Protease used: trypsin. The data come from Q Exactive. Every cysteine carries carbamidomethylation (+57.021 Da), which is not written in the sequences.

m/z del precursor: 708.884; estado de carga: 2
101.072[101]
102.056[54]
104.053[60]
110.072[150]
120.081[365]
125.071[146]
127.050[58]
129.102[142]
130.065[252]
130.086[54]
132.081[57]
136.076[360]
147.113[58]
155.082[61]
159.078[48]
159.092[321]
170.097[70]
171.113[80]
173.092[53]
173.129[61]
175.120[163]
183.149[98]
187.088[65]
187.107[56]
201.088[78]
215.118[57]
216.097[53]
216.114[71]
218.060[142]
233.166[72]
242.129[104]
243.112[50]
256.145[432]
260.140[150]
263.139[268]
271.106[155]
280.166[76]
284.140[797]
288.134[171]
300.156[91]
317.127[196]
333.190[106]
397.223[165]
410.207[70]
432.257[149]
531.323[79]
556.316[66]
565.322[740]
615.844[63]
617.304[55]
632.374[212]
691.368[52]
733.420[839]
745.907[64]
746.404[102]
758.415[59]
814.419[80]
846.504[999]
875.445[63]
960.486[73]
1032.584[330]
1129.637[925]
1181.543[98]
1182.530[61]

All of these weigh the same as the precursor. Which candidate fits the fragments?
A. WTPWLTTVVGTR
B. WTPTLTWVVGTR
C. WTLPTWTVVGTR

A, peptide WTPWLTTVVGTR. Match counts for b and y ions: 12 for A, 9 for B and 9 for C.

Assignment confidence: secure, 99%
Identified fragments: 159.078 = internal GT, 159.092 = imm W, 175.120 = y1, 256.145 = internal PW-CO, 260.140 = a2, 284.140 = internal PW, 288.134 = b2, 333.190 = y3, 397.223 = internal PWL, 432.257 = y4, 531.323 = y5, 556.316 = y10-H2O^2+, 565.322 = y10^2+, 615.844 = y11^2+, 632.374 = y6, 733.420 = y7, 846.504 = y8, 1032.584 = y9, 1129.637 = y10